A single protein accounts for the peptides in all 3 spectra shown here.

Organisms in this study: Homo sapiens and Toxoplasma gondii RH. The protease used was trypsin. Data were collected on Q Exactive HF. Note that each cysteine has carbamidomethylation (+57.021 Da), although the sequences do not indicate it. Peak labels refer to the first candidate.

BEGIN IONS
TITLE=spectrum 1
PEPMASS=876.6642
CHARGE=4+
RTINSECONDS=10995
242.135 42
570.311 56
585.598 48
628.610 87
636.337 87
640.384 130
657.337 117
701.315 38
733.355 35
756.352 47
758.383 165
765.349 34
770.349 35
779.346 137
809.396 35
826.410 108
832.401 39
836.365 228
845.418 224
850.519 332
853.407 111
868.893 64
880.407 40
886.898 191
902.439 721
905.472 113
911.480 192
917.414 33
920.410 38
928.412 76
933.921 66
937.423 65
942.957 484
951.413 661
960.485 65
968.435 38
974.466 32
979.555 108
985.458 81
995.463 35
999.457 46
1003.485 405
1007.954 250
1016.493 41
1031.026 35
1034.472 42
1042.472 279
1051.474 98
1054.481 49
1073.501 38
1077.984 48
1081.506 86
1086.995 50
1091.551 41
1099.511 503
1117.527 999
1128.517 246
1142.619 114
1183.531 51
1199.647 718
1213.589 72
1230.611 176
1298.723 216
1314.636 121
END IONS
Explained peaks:
657.337	y5
758.383	y6
845.418	y7
902.439	y8
1003.485	y9
1117.527	y10
1230.611	y11
917.414	b9
1054.481	b10
1183.531	b11
779.346	b14^2
836.365	b15^2
886.898	b16^2
951.413	b17^2
1007.954	b18^2
1051.474	b19^2
701.315	b19^3
1086.995	b20^2
1099.511	y10-18
1213.589	y11-17
1314.636	y12-17
770.349	b14-18^2
1042.472	b19-18^2
1077.984	b20-18^2
1128.517	b21-18^2
Match: AAAETSEKEHECTLNTELSATLNTGSTSFTFR [secure, 99%]

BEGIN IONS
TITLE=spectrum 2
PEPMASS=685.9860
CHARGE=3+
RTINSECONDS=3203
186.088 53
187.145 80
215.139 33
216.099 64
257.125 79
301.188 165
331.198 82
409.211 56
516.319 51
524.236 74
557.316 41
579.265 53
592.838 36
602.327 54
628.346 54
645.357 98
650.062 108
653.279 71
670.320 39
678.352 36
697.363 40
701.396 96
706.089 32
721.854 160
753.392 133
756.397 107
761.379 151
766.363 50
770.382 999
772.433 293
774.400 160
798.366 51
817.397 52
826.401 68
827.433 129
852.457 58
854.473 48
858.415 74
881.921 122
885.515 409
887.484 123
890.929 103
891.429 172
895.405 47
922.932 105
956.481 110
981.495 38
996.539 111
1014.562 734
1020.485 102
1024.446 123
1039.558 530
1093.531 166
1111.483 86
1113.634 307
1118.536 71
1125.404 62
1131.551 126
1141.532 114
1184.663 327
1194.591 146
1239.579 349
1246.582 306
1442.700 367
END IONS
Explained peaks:
301.188	y3
516.319	y5
645.357	y6
774.400	y7
887.484	y8
1131.551	y10
1246.582	y11
1442.700	y13
721.854	y13^2
770.382	y14^2
216.099	b2
756.397	y7-18
761.379	y14-18^2
409.211	internal DPPV
524.236	internal PPVDD
653.279	internal PPVDDE
Match: TNADDPPVDDELEESKPGK [secure, 99%]

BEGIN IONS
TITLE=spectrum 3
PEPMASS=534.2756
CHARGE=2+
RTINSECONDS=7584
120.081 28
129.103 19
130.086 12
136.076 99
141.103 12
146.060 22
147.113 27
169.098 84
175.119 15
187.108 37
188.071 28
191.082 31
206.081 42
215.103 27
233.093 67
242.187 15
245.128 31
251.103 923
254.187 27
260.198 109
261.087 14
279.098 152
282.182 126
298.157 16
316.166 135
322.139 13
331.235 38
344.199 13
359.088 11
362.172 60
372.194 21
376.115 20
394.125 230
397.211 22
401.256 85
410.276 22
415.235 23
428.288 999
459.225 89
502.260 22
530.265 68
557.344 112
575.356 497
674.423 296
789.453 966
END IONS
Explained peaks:
147.113	y1
260.198	y2
331.235	y3
428.288	y4
575.356	y5
674.423	y6
789.453	y7
279.098	b2
394.125	b3
129.103	y1-18
130.086	y1-17
242.187	y2-18
410.276	y4-18
261.087	b2-18
376.115	b3-18
251.103	a2
141.103	internal PA-28
169.098	internal PA
187.108	internal DV-28
215.103	internal DV
245.128	internal FP
282.182	internal PAI
316.166	internal FPA
344.199	internal VFP
362.172	internal DVF
415.235	internal VFPA
459.225	internal DVFP
120.081	imm F
136.076	imm Y
Match: DYDVFPAIK [secure, 99%]

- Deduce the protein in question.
  SAG-related sequence SRS48K (TGVEG_207010, V4ZFX7, Toxoplasma gondii).

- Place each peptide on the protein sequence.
  DYDVFPAIK (74-82), TNADDPPVDDELEESKPGK (155-173), AAAETSEKEHECTLNTELSATLNTGSTSFTFR (192-223).

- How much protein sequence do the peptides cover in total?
  Coverage = 60/365 residues = 16%.